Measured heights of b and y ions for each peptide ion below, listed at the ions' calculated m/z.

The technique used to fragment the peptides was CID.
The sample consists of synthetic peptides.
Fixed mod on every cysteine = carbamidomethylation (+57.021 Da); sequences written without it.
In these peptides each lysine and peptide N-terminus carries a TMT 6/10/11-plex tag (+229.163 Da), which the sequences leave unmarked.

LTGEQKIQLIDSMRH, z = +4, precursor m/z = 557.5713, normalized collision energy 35
m=265.629 h=5 = y4++
m=312.178 h=2 = y2
m=323.142 h=4 = y5++
m=343.254 h=4 = b1
m=379.684 h=17 = y6++
m=436.226 h=6 = y7++
m=443.218 h=7 = y3
m=444.302 h=9 = b2
m=500.256 h=7 = y8++
m=501.323 h=8 = b3
m=530.250 h=27 = y4
m=533.306 h=4 = y11+++
m=614.887 h=59 = b7++
m=629.010 h=2 = y14+++
m=630.366 h=14 = b4
m=645.277 h=74 = y5
m=678.916 h=99 = b8++
m=691.403 h=68 = b14+++
m=735.427 h=100 = y10++
m=758.425 h=48 = b5
m=792.000 h=10 = b10++
m=799.456 h=1 = y11++
m=849.514 h=11 = b11++
m=871.445 h=28 = y7
m=958.550 h=4 = b13++
m=999.504 h=7 = y8

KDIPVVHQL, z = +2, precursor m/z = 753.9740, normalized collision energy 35
m=248.648 h=3 = y4++
m=260.160 h=2 = y2
m=397.219 h=21 = y3
m=456.800 h=2 = b4++
m=496.288 h=7 = y4
m=506.334 h=14 = b5++
m=555.868 h=45 = b6++
m=587.428 h=4 = b1
m=595.356 h=2 = y5
m=624.397 h=100 = b7++
m=688.427 h=84 = b8++
m=692.409 h=20 = y6
m=702.455 h=60 = b2
m=805.493 h=28 = y7
m=815.539 h=30 = b3
m=912.592 h=2 = b4
m=920.520 h=2 = y8
m=1011.660 h=27 = b5
m=1110.729 h=64 = b6
m=1247.788 h=8 = b7

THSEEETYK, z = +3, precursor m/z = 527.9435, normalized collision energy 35
m=234.642 h=3 = b2++
m=270.173 h=3 = y2++
m=278.158 h=4 = b3++
m=320.697 h=6 = y3++
m=331.218 h=4 = b1
m=342.679 h=20 = b4++
m=376.276 h=68 = y1
m=385.218 h=3 = y4++
m=407.201 h=35 = b5++
m=449.740 h=13 = y5++
m=468.277 h=19 = b2
m=471.722 h=100 = b6++
m=514.261 h=39 = y6++
m=539.339 h=56 = y2
m=555.309 h=9 = b3
m=557.777 h=3 = y7++
m=603.777 h=6 = b8++
m=626.306 h=3 = y8++
m=640.387 h=42 = y3
m=684.351 h=22 = b4
m=769.429 h=15 = y4
m=813.394 h=8 = b5
m=898.472 h=9 = y5
m=942.437 h=4 = b6
m=1043.484 h=1 = b7